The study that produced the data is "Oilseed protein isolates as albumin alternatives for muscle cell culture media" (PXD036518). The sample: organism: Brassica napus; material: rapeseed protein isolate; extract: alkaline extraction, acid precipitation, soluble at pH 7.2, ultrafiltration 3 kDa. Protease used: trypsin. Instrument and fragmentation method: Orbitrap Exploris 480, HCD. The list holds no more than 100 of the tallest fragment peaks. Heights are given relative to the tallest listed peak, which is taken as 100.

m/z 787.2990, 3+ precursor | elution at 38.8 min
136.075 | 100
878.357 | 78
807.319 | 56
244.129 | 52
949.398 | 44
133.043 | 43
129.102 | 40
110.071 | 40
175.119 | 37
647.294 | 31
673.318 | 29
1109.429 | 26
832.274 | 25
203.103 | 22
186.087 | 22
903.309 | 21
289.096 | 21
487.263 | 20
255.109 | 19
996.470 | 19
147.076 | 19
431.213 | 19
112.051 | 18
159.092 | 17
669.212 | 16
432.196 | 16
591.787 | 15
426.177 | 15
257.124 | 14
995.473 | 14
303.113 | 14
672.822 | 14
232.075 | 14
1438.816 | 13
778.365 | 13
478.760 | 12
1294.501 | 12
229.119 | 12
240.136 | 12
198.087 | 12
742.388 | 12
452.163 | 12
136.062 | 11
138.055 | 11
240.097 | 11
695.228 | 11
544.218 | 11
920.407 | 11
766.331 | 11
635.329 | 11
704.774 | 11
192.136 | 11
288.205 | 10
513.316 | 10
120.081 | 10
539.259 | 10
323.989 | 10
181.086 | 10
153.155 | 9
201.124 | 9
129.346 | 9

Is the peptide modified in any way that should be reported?
Modified: yes (carbamidomethylation on C3, carbamidomethylation on C4, carbamidomethylation on C12, carbamidomethylation on C15 and carbamidomethylation on C16).

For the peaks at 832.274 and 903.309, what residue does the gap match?
The difference is 71.035, which corresponds to alanine (A), residue mass 71.037.

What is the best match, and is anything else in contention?
1. YGC(+57.02)C(+57.02)GAYAYGQC(+57.02)AAC(+57.02)C(+57.02)SRPQ	99%

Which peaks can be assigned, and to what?
* 136.075 = imm Y
* 878.357 = y7
* 807.319 = y6
* 244.129 = y2
* 949.398 = y8
* 133.043 = imm C(cam)
* 647.294 = y5
* 1109.429 = y9
* 832.274 = b7
* 903.309 = b8
* 289.096 = C(+57.02)GA internal
* 487.263 = y4
* 147.076 = y1
* 669.212 = b6
* 303.113 = C(+57.02)AA internal
* 1294.501 = y11
* 452.163 = C(+57.02)GAY internal